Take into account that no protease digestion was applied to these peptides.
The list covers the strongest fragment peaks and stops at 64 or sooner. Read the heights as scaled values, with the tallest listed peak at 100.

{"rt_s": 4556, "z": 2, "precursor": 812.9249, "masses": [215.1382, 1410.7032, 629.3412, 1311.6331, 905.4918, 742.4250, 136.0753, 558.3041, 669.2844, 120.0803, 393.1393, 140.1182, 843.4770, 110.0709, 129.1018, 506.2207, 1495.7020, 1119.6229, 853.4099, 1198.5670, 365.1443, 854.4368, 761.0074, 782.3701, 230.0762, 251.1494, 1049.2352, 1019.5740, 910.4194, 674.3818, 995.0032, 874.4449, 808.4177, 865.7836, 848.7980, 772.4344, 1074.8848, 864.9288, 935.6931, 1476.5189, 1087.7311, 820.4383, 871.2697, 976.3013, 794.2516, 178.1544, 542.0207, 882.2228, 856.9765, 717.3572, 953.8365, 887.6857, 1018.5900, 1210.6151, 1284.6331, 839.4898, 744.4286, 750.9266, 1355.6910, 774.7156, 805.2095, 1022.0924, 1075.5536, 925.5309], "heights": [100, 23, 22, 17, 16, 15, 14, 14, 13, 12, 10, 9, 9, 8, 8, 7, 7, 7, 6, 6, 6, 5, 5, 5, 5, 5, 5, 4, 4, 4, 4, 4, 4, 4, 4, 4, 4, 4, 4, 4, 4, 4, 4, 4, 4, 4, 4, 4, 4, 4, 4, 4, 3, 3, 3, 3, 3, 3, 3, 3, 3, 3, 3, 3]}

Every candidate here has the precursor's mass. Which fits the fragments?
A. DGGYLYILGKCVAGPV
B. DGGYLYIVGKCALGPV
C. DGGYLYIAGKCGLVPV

C fits best. The matched b and y ions number 9 for A, 9 for B and 13 for C.

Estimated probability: 99%
Labelled peaks: imm. Y = 136.08; y2 = 215.14; b3 = 230.08; a4 = 365.14; b4 = 393.14; b5 = 506.22; b6 = 669.28; y8 = 772.43; b7 = 782.37; y9 = 843.48; b8 = 853.41; b9 = 910.42; y11 = 1119.62; b13 = 1311.63; b14 = 1410.70